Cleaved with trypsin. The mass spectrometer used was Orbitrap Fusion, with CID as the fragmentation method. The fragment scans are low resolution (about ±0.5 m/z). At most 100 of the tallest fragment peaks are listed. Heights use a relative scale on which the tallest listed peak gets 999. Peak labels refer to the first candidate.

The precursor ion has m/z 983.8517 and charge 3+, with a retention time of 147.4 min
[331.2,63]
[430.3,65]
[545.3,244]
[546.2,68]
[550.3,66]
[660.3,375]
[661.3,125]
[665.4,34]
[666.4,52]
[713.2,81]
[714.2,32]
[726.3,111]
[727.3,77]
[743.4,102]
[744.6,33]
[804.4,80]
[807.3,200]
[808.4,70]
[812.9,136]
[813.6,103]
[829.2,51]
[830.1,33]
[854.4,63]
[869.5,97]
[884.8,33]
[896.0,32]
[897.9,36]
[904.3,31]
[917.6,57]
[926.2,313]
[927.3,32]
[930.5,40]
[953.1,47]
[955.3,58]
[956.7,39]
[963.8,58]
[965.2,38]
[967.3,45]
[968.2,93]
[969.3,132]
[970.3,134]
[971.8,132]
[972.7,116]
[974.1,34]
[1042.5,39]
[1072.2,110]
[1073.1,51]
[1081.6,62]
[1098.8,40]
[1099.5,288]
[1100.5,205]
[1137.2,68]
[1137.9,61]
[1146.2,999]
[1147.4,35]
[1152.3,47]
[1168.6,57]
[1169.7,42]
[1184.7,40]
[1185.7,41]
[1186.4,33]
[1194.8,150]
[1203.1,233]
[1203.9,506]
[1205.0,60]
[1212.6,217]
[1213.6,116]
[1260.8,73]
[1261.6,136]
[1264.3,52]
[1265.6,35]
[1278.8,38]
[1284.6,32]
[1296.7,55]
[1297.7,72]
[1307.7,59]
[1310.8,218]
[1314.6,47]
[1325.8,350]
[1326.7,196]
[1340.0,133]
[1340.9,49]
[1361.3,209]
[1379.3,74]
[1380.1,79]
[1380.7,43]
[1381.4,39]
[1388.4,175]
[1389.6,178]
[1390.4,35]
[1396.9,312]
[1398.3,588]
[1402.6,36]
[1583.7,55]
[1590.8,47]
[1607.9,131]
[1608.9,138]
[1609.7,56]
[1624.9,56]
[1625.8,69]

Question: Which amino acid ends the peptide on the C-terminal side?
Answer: The residue is arginine (R).

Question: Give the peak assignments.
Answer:
b1: 331.2
b2: 430.3
b3: 545.3
b3 isotope: 546.2
b4: 660.3
b4 isotope: 661.3
y6-NH3: 726.3
y6: 743.4
y14-NH3 2+ or y14-H2O 2+: 804.4
b5: 807.3
b5 isotope: 808.4
y14 2+: 812.9
y7-NH3: 854.4
y15 2+: 869.5
y16 2+: 926.2
y18 2+: 1072.2
b7: 1099.5
b7 isotope: 1100.5
y10: 1185.7
y20 2+: 1203.1
b8: 1212.6
b8 isotope: 1213.6
y21 2+: 1260.8
b20 2+: 1261.6
y11-NH3: 1296.7
a9: 1297.7
b9-H2O: 1307.7
b9: 1325.8
b9 isotope: 1326.7
b21 2+: 1340.0
b22 2+: 1388.4
y14: 1624.9
y14 isotope: 1625.8

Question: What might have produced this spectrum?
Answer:
1) [TMT6plex]-TVDDFYEILPTLQSLNQPSMRPR, very strong, 99%